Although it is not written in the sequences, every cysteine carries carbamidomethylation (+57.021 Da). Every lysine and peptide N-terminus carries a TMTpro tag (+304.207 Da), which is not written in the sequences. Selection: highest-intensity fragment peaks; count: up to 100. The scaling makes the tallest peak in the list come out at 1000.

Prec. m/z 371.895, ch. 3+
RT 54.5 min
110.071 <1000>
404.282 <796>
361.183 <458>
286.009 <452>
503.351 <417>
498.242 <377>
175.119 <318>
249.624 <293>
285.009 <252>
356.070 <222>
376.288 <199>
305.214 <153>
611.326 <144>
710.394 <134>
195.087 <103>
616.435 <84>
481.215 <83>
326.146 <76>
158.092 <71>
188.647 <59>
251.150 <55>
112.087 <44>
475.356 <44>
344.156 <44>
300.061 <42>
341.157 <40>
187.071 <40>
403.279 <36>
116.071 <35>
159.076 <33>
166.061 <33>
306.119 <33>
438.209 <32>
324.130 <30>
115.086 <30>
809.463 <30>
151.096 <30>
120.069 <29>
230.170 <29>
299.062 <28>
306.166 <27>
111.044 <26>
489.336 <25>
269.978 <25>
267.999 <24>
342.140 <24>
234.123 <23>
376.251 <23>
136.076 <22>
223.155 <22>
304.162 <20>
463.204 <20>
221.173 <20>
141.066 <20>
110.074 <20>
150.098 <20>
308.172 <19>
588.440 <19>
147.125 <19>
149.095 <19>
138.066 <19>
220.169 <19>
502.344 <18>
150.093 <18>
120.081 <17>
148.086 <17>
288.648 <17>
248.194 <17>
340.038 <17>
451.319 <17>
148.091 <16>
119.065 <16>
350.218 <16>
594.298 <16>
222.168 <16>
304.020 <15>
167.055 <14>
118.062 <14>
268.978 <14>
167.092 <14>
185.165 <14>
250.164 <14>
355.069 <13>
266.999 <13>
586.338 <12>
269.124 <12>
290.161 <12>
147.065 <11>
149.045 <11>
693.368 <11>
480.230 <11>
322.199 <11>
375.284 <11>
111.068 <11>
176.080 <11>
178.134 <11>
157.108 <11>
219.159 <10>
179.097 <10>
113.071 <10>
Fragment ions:
175.119 y1 +R
304.162 y2 +E
361.183 y3 +G
498.242 y4 +H
249.624 y4^2+
611.326 y5 +L
306.166 y5^2+
710.394 y6 +V
404.282 b1 +V
503.351 b2 +V
616.435 b3 +L
157.108 y1-H2O
158.092 y1-NH3
344.156 y3-NH3
480.230 y4-H2O
481.215 y4-NH3
594.298 y5-NH3
693.368 y6-NH3
376.288 a1
475.356 a2
588.440 a3
159.076 internal GE-CO
167.092 internal HG-CO
187.071 internal GE
195.087 internal HG
223.155 internal LH-CO
251.150 internal LH
306.119 internal HGE-H2O
308.172 internal LHG
324.130 internal HGE
350.218 internal VLH
110.071 imm H
112.087 imm R-NH3
305.214 cleaved tag
Putative IDs:
* VVLHGER (near certain, 99%)
Formula: C43[13C]7H85N13[15N]2O13
Calculated mass: 1112.6627 Da
Bonds covered: 6 of 6
Protein match: Deoxyribonuclease-1-like 1 (DNASE1L1, P49184)
Position in protein: 229-235
Species: Homo sapiens
Observed mass: 1112.663 Da
Order not shown by the fragments: none

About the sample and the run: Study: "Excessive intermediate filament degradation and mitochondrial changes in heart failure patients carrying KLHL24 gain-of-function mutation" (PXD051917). The origin of the sample is Homo sapiens. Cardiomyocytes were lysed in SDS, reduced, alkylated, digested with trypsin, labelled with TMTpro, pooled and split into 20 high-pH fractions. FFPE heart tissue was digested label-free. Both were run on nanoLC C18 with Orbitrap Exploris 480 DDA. The proteins were cleaved with trypsin. Acquisition: HCD on Orbitrap Exploris 480.